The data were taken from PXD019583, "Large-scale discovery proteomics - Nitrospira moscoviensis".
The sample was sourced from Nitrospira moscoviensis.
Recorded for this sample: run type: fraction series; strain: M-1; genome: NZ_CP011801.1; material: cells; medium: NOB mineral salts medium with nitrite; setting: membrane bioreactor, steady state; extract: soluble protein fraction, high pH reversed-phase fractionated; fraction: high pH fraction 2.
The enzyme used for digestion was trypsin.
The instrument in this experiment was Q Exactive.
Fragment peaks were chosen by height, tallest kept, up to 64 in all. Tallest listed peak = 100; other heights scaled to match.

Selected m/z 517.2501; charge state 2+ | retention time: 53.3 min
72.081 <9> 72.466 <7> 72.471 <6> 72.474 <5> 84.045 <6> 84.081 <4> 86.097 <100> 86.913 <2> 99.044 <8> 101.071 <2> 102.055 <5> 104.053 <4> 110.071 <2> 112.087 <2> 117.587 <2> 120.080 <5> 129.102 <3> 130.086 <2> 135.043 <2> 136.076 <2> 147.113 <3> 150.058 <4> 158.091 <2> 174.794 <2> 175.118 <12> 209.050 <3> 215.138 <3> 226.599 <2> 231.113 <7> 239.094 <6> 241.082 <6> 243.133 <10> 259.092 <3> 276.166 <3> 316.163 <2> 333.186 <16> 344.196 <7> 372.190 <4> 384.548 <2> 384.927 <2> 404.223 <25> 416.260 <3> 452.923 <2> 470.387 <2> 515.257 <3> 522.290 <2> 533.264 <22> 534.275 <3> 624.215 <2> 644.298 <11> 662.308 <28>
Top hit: (pyro)-QFIEEAGTR (99%)
Monoisotopic mass: 1032.4876 Da
Precursor mass error: -1.9 ppm
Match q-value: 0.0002
Order not shown by the fragments: Q1-I3
Peak assignments:
y1: 175.118
y2: 276.166
y3: 333.186
y4: 404.223
y5: 533.264
y6: 662.308
b3: 372.190
y1-NH3: 158.091
y3-NH3: 316.163
y5-H2O: 515.257
y6-H2O: 644.298
a1: 84.045
a2: 231.113
a3: 344.196
int(IE-CO): 215.138
int(EE-H2O): 241.082
int(IE): 243.133
int(EE): 259.092
imm L/I: 86.097
imm Q: 101.071
imm E: 102.055
imm R-NH3: 112.087
imm F: 120.080